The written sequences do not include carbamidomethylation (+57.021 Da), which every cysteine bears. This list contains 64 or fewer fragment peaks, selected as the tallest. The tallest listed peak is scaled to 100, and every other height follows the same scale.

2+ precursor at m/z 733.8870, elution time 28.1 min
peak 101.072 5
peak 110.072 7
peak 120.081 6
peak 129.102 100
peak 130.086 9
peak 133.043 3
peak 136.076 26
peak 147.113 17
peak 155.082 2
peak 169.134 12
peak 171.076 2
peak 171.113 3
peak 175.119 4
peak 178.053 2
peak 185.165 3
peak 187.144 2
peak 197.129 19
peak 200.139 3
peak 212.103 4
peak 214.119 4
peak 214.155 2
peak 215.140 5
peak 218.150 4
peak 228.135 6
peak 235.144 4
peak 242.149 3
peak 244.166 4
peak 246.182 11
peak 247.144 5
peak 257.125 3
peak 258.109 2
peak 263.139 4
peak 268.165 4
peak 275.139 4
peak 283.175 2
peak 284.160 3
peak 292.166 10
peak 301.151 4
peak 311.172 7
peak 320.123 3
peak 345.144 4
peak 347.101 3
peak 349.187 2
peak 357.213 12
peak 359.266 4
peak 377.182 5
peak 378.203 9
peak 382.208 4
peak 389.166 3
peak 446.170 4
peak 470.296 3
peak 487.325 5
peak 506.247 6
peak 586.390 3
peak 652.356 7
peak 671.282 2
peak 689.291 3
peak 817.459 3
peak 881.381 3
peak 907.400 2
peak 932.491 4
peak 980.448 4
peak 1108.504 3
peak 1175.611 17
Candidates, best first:
#1 YKGSVDCAVQIVK [99%]
PTMs: only the fixed ones
Matched intensity: 57%
Bond coverage: 10 of 12
From protein: ADP/ATP translocase (BOX15_Mlig015634g1, A0A267FYQ0)
Peak annotations:
y1-H2O 129.102
Y immonium 136.076
y1 147.113
y11 1175.611
y2 246.182
b2 292.166
y1-NH3 130.086
y12 2+ 652.356
y4 487.325
Q immonium 101.072
b2-NH3 275.139
internal VDCA 446.170
y3 359.266
y8 932.491
b9 980.448
b8 881.381
b10 1108.504
internal DCA 347.101
C(cam) immonium 133.043
y7 817.459
y5 586.390
y4-NH3 470.296
b3 349.187

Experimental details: In terms of species, the sample is from Macrostomum lignano. Cleavage enzyme: trypsin. Spectra were recorded on Q Exactive using HCD fragmentation.